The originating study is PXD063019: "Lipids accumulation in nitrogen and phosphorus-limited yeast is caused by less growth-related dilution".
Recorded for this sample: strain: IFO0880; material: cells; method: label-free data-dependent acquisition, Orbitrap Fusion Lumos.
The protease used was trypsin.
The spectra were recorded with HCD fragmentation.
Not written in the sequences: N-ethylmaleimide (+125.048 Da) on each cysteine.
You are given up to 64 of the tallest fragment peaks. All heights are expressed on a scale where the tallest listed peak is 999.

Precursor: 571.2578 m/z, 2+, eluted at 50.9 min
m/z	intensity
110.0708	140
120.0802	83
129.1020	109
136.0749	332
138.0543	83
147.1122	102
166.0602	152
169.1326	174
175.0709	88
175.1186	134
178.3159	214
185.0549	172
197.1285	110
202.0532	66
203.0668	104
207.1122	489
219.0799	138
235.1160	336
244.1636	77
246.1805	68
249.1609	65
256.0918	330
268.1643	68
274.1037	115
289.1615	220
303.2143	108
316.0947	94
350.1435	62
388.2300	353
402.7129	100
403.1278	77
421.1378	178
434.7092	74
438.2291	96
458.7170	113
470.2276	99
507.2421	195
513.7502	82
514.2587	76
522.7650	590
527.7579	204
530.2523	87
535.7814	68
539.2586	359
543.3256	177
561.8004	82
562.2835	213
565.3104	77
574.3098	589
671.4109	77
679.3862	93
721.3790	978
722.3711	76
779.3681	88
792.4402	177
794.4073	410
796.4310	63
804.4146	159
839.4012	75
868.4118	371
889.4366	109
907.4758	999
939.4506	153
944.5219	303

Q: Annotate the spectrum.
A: y5 at 721.38, y4 at 574.31, y6 at 868.41, p-CH4SO++ at 539.26, y3 at 388.23, b3-H2O at 256.09, y2 at 289.16, b4 at 421.14, b2-H2O at 185.05, y6-CH4SO at 804.41, y7 at 939.45, y1 at 175.12, b3 at 274.10, b2 at 203.07, y6-CH4SO++ at 402.71, y7++ at 470.23, y7-CH4SO++ at 438.23, a2 at 175.07, F immonium at 120.08, y8++ at 513.75, b4-H2O at 403.13, y6++ at 434.71

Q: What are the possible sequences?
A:
1) DSAM(ox)FWVNR | high

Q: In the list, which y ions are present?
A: y1, y2, y3, y4, y5, y6, y7 and y8.

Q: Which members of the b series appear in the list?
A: b2, b3 and b4.

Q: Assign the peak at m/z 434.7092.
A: The annotation at m/z 434.7092 is y6++, which stands for the last 6 residues (MFWVNR), charge 2+.

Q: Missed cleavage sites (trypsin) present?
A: Missed cleavages: none.